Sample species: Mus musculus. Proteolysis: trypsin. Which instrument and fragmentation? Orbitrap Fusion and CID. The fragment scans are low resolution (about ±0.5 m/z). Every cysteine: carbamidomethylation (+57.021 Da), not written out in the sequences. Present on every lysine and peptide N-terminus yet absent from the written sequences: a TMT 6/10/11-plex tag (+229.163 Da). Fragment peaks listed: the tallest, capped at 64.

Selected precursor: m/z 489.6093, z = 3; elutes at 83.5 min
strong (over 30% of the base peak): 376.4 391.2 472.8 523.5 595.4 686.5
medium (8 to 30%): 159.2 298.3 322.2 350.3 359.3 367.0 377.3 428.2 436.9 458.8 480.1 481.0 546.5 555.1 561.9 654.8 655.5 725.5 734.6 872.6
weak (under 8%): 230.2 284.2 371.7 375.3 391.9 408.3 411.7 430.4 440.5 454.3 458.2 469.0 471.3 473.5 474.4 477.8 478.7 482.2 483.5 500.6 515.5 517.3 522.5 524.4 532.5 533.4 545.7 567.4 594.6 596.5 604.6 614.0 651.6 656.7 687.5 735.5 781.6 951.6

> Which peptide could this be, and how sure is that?
EVHWYFK
Confidence: confident, 99%

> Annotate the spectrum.
376.4 y1 +K
523.5 y2 +F
686.5 y3 +Y
872.6 y4 +W
436.9 y4^2+
555.1 y6^2+ +VH
359.3 b1 +E
595.4 b3 +VH
298.3 b3^2+
781.6 b4 +W
391.2 b4^2+
472.8 b5^2+ +Y
546.5 b6^2+ +F
430.4 a2
567.4 a3
159.2 immonium W
377.3 y1 isotope
524.4 y2 isotope
596.5 b3 isotope
687.5 y3 isotope

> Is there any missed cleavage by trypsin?
Zero.